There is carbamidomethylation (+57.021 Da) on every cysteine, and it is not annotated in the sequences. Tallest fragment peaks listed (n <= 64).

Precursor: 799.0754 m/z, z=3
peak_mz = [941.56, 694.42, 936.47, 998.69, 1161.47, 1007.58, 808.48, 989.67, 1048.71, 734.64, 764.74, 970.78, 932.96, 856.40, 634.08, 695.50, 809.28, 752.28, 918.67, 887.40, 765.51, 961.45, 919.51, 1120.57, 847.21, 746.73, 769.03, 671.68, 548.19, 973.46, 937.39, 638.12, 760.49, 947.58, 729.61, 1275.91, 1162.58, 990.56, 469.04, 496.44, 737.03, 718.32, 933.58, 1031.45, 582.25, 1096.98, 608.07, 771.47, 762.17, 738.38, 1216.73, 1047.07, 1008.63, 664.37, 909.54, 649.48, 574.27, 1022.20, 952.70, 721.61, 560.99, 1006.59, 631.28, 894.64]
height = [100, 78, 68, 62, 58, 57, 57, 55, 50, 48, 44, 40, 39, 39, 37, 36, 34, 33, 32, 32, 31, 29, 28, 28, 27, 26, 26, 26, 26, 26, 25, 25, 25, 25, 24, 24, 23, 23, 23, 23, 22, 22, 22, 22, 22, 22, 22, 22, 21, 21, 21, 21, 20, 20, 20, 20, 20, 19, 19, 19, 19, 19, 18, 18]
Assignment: ANLTLMEFQILLAQNFENER via the M+1 peak, probability 80%; AN[Deamidated]LTLMEFQILLAQNFENER, probability 5%; something unlisted, probability 15%
From protein: Protein p102 (P102, Q601M0); Protein's organism: Mesomycoplasma hyopneumoniae; Measured neutral mass: 2394.204 Da (M+1 peak)
Explained peaks for the leading candidate: {"469.04": "y7^2+", "560.99": "y9^2+", "638.12": "b11^2+", "694.42": "y5", "695.50": "y5 isotope", "808.48": "y6", "809.28": "y6 isotope", "936.47": "y7", "937.39": "y7 isotope", "941.56": "y15^2+", "1007.58": "y8", "1008.63": "y8 isotope", "1048.71": "y17^2+", "1120.57": "y9"}

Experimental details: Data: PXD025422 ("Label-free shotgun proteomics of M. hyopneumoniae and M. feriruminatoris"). The study covers Mesomycoplasma hyopneumoniae 232 and Mycoplasma feriruminatoris. The sample: strain: 232; material: cells; medium: Hayflick medium without glucose with 0.5% sodium pyruvate; time: 48 h growth. The peptides result from digestion with trypsin. Run on LTQ Orbitrap Velos, fragmented with CID. Fragments were measured at unit resolution, so match them within 0.5 m/z.